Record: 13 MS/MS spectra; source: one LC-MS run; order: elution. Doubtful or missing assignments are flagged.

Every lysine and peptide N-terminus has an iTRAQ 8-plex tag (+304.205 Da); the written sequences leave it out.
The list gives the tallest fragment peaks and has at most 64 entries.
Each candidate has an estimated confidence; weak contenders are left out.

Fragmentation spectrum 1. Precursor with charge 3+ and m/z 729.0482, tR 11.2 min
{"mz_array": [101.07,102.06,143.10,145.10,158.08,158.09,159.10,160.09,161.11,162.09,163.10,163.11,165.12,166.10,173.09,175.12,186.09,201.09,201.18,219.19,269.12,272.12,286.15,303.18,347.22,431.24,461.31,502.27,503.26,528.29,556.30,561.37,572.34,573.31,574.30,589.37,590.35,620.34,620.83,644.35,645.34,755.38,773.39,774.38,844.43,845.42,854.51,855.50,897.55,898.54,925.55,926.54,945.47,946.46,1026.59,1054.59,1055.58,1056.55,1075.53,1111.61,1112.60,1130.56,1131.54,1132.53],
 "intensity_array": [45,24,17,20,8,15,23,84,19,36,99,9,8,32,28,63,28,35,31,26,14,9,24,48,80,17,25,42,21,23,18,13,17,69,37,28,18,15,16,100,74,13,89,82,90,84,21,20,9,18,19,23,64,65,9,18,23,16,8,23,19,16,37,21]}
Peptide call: R(cit)QPPAAEGQTAEAAAQQR, very weak, 30%; or RQ(deam)PPAAEGQTAEAAAQQR, very weak, 25%; or RQPPAAEGQ(deam)TAEAAAQQR, very weak, 25%; or RQPPAAEGQTAEAAAQQR as its M+1 isotope, very weak, 10%
Observed mass: 2184.123 Da
Marked peaks (best match): 644.35 -> y6, 844.43 -> y8, 773.39 -> y7, 573.31 -> y5, 945.47 -> y9, 175.12 -> y1, 303.18 -> y2, 101.07 -> imm Q, 502.27 -> y4, 286.15 -> y2-NH3, 102.06 -> imm E, 926.54 -> b6, 528.29 -> b7 2+, 1055.58 -> b7, 855.50 -> b5, 1112.60 -> b8, 590.35 -> b2, 898.54 -> a6, 572.34 -> b2-H2O, 431.24 -> y3, 1130.56 -> y11, 620.83 -> b9 2+, 158.09 -> y1-NH3, 755.38 -> y7-H2O, 272.12 -> internal AAE

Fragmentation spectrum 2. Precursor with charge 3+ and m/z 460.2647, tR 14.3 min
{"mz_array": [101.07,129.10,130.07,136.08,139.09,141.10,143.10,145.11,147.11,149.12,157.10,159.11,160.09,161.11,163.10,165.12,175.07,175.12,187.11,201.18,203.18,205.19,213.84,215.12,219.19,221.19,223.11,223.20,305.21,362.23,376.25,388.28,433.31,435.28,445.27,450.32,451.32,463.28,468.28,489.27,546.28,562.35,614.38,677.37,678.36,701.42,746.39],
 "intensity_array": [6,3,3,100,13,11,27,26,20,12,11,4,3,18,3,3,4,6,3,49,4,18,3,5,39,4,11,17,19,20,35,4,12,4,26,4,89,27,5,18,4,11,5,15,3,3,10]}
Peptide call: ASVDSYK as its M+1 isotope, very strong, 99%
Monoisotopic mass: 1376.7761 Da | Observed mass: 1377.772 Da (M+1 peak)
Marked peaks: 136.08 -> imm Y, 451.32 -> y1, 376.25 -> b1, 463.28 -> b2, 445.27 -> b2-H2O, 305.21 -> whole tag, 677.37 -> b4, 433.31 -> y1-H2O, 562.35 -> b3, 746.39 -> b5-H2O, 614.38 -> y2, 159.11 -> internal SV-CO, 435.28 -> a2, 701.42 -> y3, 187.11 -> internal SV

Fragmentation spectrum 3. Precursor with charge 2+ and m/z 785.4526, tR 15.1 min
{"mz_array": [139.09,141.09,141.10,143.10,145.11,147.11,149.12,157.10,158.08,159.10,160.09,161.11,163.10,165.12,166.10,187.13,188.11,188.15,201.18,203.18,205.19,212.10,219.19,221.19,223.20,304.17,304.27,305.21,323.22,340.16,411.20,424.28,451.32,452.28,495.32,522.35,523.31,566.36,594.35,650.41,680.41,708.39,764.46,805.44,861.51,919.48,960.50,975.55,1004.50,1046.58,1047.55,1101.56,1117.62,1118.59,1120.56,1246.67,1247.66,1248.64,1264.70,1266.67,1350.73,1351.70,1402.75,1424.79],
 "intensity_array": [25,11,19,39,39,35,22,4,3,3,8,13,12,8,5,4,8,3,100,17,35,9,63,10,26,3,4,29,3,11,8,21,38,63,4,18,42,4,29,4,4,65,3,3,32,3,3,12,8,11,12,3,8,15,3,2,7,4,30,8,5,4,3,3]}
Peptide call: FAANPNQAK as its M+1 isotope, very strong, 99%
Monoisotopic mass: 1567.8932 Da | Observed mass: 1568.891 Da (M+1 peak)
Marked peaks: 708.39 -> b4, 452.28 -> b1, 523.31 -> b2, 451.32 -> y1, 861.51 -> y5, 305.21 -> whole tag, 594.35 -> b3, 424.28 -> a1, 522.35 -> y2, 1118.59 -> b8, 975.55 -> y6, 1047.55 -> b7, 340.16 -> internal PNQ, 1046.58 -> y7, 411.20 -> internal PNQA, 1117.62 -> y8, 495.32 -> a2, 566.36 -> a3, 650.41 -> y3, 764.46 -> y4, 919.48 -> b6, 1101.56 -> b8-NH3, 805.44 -> b5

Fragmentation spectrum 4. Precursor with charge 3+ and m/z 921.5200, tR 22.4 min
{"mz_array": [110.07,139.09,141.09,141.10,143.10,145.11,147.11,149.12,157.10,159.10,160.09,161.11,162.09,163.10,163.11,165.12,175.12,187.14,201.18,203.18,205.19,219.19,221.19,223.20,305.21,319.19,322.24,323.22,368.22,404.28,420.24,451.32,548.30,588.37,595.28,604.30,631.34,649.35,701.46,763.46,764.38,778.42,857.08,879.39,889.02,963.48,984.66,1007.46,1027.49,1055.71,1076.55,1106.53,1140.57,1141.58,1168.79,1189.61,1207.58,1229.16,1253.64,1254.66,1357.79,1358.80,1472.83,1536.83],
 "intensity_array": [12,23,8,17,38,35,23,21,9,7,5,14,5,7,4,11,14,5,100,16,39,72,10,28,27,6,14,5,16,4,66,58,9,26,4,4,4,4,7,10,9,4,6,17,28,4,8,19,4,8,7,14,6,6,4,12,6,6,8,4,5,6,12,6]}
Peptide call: DQTDDQVTIDSALATKK as its M+1 isotope, very strong, 99%
Monoisotopic mass: 2760.5273 Da | Observed mass: 2761.538 Da (M+1 peak)
Marked peaks: 420.24 -> b1, 451.32 -> y1, 305.21 -> whole tag, 1007.46 -> b6, 879.39 -> b5, 1106.53 -> b7, 548.30 -> b2, 764.38 -> b4, 1055.71 -> y4, 984.66 -> y3, 1207.58 -> b8, 631.34 -> b3-H2O, 1168.79 -> y5, 649.35 -> b3

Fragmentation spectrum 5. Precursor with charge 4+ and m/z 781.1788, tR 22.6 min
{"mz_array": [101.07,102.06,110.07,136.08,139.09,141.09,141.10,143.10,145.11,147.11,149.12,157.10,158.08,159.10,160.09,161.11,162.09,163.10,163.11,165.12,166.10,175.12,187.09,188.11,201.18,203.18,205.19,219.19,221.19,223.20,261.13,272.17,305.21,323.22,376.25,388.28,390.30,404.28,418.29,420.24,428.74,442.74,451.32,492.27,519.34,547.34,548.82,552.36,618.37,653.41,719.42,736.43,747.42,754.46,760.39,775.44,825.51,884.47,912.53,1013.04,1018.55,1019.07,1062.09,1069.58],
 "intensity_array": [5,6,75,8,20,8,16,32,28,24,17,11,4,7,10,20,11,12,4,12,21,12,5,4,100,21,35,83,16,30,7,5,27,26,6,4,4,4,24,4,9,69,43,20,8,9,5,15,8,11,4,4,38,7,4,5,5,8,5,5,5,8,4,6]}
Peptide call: LEAEHVITSKDDDFSATTTK as its M+1 isotope, very strong, 99%
Monoisotopic mass: 3119.6755 Da | Observed mass: 3120.686 Da (M+1 peak)
Marked peaks: 110.07 -> imm H, 442.74 -> b5 2+, 451.32 -> y1, 747.42 -> b4, 305.21 -> whole tag, 418.29 -> b1, 492.27 -> b6 2+, 552.36 -> y2, 653.41 -> y3, 547.34 -> b2, 884.47 -> b5, 519.34 -> a2, 618.37 -> b3, 754.46 -> y4, 102.06 -> imm E, 1069.58 -> y14 2+, 548.82 -> b7 2+, 912.53 -> y6, 1013.04 -> y13 2+, 825.51 -> y5, 390.30 -> a1

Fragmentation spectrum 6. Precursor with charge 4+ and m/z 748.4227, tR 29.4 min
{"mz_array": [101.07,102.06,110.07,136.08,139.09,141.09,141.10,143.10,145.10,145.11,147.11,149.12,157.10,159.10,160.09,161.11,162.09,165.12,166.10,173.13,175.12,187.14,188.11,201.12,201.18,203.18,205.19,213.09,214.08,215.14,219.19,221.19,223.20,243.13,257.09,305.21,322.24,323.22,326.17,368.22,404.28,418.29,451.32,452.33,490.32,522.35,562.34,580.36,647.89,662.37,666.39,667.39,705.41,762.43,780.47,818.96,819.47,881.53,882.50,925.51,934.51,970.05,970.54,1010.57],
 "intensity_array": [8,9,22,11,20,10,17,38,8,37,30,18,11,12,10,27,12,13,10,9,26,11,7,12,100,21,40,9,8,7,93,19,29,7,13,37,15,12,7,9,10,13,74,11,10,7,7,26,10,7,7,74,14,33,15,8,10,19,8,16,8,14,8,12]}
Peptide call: KLELSDN(deam)NLSGSLETLSEK, strong, 90%; or KLELSDNN(deam)LSGSLETLSEK, very weak, 5%
The site of the modification is ambiguous.
Monoisotopic mass: 2989.6587 Da | Precursor error: +1.0 ppm | Observed mass: 2989.662 Da
Marked peaks (best match): 451.32 -> y1, 667.39 -> y3, 305.21 -> whole tag, 762.43 -> b8 2+, 580.36 -> y2, 881.53 -> y5, 925.51 -> b12-H2O 2+, 780.47 -> y4, 705.41 -> b7 2+, 1010.57 -> y6, 819.47 -> b9 2+ isotope, 647.89 -> b6 2+, 490.32 -> b3 2+, 102.06 -> imm E, 934.51 -> b12 2+, 818.96 -> b9 2+, 562.34 -> y2-H2O

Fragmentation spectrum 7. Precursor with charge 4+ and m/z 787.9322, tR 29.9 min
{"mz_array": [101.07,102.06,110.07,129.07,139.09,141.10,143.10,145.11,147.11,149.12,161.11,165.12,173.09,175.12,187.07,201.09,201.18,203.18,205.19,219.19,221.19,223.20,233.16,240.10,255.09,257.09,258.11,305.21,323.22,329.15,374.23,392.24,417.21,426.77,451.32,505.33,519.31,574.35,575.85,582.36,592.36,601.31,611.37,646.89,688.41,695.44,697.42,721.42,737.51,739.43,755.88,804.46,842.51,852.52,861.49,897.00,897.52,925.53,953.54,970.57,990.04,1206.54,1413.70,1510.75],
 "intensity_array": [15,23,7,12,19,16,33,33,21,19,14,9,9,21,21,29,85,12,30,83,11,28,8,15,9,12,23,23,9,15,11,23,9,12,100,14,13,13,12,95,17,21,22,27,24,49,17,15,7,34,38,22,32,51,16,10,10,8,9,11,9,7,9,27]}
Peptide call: KN(deam)GQLAATVDNAGEAEQFLMK, very strong, 98%
Monoisotopic mass: 3147.7002 Da | Precursor error: -0.2 ppm | Observed mass: 3147.700 Da
Marked peaks: 451.32 -> y1, 582.36 -> y2, 695.44 -> y3, 842.51 -> y4, 646.89 -> b7 2+, 688.41 -> b8-H2O 2+, 258.11 -> internal AGE, 102.06 -> imm E, 305.21 -> whole tag, 611.37 -> b6 2+, 804.46 -> b10 2+, 697.42 -> b8 2+, 861.49 -> b11 2+, 101.07 -> imm Q, 329.15 -> internal VDN, 240.10 -> internal AGE-H2O, 519.31 -> b4 2+, 575.85 -> b5 2+, 426.77 -> b2 2+, 970.57 -> y5, 897.00 -> b12 2+, 990.04 -> b14 2+, 953.54 -> y5-NH3, 925.53 -> b13 2+, 737.51 -> b1

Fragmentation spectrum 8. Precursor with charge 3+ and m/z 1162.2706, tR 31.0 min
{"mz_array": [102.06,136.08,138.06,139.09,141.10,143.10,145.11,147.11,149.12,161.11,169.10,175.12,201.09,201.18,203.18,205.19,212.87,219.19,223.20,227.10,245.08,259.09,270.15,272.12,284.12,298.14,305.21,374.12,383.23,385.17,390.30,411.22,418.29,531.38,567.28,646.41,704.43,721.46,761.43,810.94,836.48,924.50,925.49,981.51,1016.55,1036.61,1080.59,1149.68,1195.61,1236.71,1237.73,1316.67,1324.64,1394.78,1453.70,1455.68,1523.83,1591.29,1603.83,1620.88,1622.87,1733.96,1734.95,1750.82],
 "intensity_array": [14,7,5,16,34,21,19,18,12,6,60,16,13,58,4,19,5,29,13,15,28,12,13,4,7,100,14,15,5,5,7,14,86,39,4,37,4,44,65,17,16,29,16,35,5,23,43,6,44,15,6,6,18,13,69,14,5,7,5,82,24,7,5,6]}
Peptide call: LIDDYGVDEEPAELPEGTSLTVDNKR as its M+1 isotope, very strong, 99%
Monoisotopic mass: 3482.7878 Da | Observed mass: 3483.790 Da (M+1 peak)
Marked peaks: 298.14 -> internal EPA, 418.29 -> b1, 1620.88 -> y12, 1453.70 -> b10, 761.43 -> b4, 169.10 -> internal PA, 1195.61 -> b8, 721.46 -> y3, 1080.59 -> b7, 531.38 -> b2, 646.41 -> b3, 981.51 -> b6, 141.10 -> internal PA-CO, 924.50 -> b5, 245.08 -> internal DE, 1036.61 -> y6, 1324.64 -> b9, 810.94 -> y12 2+, 836.48 -> y4, 175.12 -> y1, 227.10 -> internal EP, 374.12 -> internal DEE, 1236.71 -> y8, 102.06 -> imm E, 411.22 -> internal PAEL, 305.21 -> whole tag, 1394.78 -> y10, 201.09 -> internal AE, 259.09 -> internal EE, 284.12 -> internal PEG, 1733.96 -> y13, 390.30 -> a1, 136.08 -> imm Y, 1149.68 -> y7, 1750.82 -> b13, 1603.83 -> y12-NH3, 1523.83 -> y11, 385.17 -> internal PEGT, 272.12 -> internal GVD, 704.43 -> y3-NH3

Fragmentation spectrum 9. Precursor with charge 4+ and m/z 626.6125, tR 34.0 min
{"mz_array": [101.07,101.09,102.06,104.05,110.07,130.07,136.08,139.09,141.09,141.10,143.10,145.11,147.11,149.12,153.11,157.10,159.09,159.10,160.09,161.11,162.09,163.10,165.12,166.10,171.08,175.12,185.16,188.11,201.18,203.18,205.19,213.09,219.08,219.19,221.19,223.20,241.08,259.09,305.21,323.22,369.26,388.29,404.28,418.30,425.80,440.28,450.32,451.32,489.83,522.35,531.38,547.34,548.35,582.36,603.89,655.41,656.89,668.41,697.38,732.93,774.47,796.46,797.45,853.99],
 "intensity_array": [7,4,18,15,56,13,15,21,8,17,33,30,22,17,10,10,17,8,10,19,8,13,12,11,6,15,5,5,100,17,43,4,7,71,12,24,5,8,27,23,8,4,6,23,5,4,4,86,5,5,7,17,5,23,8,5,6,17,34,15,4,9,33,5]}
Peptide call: KIQDLEEELVDMK as its M+1 isotope, very strong, 99%
Monoisotopic mass: 2501.4179 Da | Observed mass: 2502.421 Da (M+1 peak)
Marked peaks: 451.32 -> y1, 697.38 -> y3, 797.45 -> b8 2+, 305.21 -> whole tag, 582.36 -> y2, 102.06 -> imm E, 547.34 -> b4 2+, 668.41 -> b6 2+, 732.93 -> b7 2+, 104.05 -> imm M, 796.46 -> y4, 369.26 -> b1 2+, 603.89 -> b5 2+, 101.07 -> imm Q, 853.99 -> b9 2+, 489.83 -> b3 2+, 425.80 -> b2 2+

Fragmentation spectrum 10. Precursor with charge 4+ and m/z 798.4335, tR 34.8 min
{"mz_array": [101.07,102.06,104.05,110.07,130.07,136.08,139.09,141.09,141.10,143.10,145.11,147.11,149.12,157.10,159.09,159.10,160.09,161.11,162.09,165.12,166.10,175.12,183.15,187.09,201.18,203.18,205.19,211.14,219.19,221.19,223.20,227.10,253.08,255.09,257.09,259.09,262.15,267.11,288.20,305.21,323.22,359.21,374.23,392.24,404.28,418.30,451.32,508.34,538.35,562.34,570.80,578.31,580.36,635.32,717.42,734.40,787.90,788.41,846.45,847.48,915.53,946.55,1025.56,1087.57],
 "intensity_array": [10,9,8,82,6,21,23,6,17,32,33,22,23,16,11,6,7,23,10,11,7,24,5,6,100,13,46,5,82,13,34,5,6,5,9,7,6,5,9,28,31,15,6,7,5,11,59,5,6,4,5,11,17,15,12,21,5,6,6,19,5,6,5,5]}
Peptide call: SADGVLVAGVKDVDDFFEHEK as its M+1 isotope, very strong, 99%
Monoisotopic mass: 3188.7122 Da | Observed mass: 3189.705 Da (M+1 peak)
Marked peaks: 110.07 -> imm H, 451.32 -> y1, 305.21 -> whole tag, 734.40 -> b5, 847.48 -> b6, 580.36 -> y2, 359.21 -> y3 2+, 635.32 -> b4, 717.42 -> y3, 578.31 -> b3, 102.06 -> imm E, 392.24 -> b1, 846.45 -> y4, 946.55 -> b7, 570.80 -> y6 2+, 1025.56 -> b15 2+, 562.34 -> y2-H2O

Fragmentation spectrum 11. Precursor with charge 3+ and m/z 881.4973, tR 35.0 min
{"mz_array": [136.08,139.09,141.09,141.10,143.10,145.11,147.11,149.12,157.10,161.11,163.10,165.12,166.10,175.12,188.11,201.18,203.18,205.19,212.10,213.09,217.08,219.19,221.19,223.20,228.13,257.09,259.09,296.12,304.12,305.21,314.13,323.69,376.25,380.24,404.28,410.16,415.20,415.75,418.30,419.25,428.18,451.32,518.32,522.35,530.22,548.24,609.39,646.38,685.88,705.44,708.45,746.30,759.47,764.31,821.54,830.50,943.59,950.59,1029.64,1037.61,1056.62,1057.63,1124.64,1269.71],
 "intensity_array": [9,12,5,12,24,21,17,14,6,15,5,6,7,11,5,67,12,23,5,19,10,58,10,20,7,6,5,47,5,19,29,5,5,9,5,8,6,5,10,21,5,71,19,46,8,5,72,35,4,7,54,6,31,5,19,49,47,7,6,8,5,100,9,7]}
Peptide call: NVQLALNPDTFSSEIVSAK as its M+1 isotope, very strong, 99%
Monoisotopic mass: 2640.4584 Da | Observed mass: 2641.470 Da (M+1 peak)
Marked peaks: 1057.63 -> b7, 609.39 -> y3, 451.32 -> y1, 708.45 -> y4, 830.50 -> b5, 296.12 -> internal PDT-H2O, 943.59 -> b6, 522.35 -> y2, 646.38 -> b3, 759.47 -> b4, 314.13 -> internal PDT, 419.25 -> b1, 821.54 -> y5, 518.32 -> b2, 305.21 -> whole tag, 213.09 -> internal PD, 217.08 -> internal DT, 1124.64 -> y8, 1037.61 -> y7, 228.13 -> internal VQ, 1269.71 -> b9, 1029.64 -> a7, 548.24 -> internal PDTFS, 212.10 -> internal NP

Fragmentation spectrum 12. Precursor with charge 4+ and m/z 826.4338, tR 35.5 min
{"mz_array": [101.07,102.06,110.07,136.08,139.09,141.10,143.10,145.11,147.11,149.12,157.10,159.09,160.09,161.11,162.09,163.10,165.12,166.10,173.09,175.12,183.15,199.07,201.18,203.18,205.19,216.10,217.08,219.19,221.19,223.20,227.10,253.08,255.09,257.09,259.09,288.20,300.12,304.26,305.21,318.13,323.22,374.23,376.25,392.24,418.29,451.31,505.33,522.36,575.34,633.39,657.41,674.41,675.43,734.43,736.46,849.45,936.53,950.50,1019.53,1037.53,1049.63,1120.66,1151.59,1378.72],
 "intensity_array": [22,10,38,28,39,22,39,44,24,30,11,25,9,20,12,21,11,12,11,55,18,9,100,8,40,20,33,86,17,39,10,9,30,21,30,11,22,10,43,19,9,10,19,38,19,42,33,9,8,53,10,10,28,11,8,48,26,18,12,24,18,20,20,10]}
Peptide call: SLQTDTSNTDTALGTLEEALAEKER as its M+1 isotope, strong, 95%; or SLQTDTSN(deam)TDTALGTLEEALAEKER, very weak, 5%
The extra dalton could be deamidation or an isotope peak.
Monoisotopic mass: 3300.7146 Da | Observed mass: 3301.706 Da (M+1 peak)
Marked peaks (best match): 175.12 -> y1, 633.39 -> b3, 849.45 -> b5, 305.21 -> whole tag, 392.24 -> b1, 505.33 -> b2, 936.53 -> y5, 1037.53 -> b7, 300.12 -> internal TDT-H2O, 101.07 -> imm Q, 1151.59 -> b8, 1120.66 -> y7, 318.13 -> internal TDT, 950.50 -> b6, 1049.63 -> y6, 1019.53 -> b7-H2O, 734.43 -> b4, 374.23 -> y7 3+, 102.06 -> imm E, 736.46 -> y3

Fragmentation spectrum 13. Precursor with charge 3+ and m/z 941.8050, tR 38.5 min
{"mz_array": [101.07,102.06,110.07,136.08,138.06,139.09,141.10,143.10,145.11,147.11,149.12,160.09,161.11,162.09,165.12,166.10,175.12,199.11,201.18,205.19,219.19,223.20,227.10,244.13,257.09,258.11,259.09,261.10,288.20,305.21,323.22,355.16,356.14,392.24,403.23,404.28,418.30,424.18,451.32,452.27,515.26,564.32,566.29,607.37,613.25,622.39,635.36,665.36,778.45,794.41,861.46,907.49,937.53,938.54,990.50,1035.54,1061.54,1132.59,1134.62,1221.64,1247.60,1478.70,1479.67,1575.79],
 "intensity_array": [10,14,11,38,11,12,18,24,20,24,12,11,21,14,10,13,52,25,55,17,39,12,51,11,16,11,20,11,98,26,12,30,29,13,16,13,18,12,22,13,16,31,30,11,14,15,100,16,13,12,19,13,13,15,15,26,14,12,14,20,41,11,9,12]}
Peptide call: STAAPEEAADPEQSVQELVYDLR as its M+1 isotope, very strong, 99%
Monoisotopic mass: 2821.3925 Da | Observed mass: 2822.393 Da (M+1 peak)
Marked peaks: 635.36 -> b4, 288.20 -> y2, 175.12 -> y1, 227.10 -> internal PE, 1247.60 -> b10, 136.08 -> imm Y, 564.32 -> b3, 355.16 -> internal PEQ, 566.29 -> y4, 356.14 -> internal PEE, 305.21 -> whole tag, 1035.54 -> y8, 199.11 -> internal PE-CO, 1221.64 -> y10, 259.09 -> internal EE, 861.46 -> b6, 665.36 -> y5, 403.23 -> y3, 990.50 -> b7, 1061.54 -> b8, 102.06 -> imm E, 613.25 -> internal PEEAAD, 1134.62 -> y9, 907.49 -> y7, 778.45 -> y6, 392.24 -> b1, 1575.79 -> y13, 258.11 -> internal EQ, 607.37 -> a4, 244.13 -> internal TAA, 101.07 -> imm Q

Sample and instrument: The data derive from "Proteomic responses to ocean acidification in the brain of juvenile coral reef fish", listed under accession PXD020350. The material is from Acanthochromis polyacanthus. Enzymatic digestion was performed using trypsin. Source instrument: Q Exactive HF.